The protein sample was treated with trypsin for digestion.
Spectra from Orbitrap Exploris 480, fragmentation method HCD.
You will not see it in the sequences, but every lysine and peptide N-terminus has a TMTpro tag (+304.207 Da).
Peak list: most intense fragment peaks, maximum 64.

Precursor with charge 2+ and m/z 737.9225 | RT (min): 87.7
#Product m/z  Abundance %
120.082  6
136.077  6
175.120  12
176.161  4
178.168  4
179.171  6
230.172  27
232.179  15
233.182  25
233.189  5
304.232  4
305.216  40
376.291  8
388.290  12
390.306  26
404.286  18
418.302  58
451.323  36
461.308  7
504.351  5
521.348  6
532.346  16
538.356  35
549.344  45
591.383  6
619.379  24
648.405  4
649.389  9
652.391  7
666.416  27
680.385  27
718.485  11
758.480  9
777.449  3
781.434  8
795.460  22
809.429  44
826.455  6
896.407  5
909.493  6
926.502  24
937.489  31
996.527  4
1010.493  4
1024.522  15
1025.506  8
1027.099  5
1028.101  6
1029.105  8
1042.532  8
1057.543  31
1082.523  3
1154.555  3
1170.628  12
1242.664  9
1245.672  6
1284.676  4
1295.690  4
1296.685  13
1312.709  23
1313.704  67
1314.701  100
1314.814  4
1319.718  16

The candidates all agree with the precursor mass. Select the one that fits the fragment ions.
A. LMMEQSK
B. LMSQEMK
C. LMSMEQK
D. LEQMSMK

Candidate A.

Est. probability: 99%
Peaks accounted for:
  418.302 b1
  549.344 b2
  809.429 b4
  305.216 whole tag
  451.323 y1
  538.356 y2
  1057.543 y6
  937.489 b5
  680.385 b3
  666.416 y3
  390.306 a1
  926.502 y5
  795.460 y4
  1024.522 b6
  649.389 y3-NH3
  781.434 a4
  652.391 a3
  909.493 a5
  521.348 a2
  996.527 a6
  648.405 y3-H2O
  777.449 y4-H2O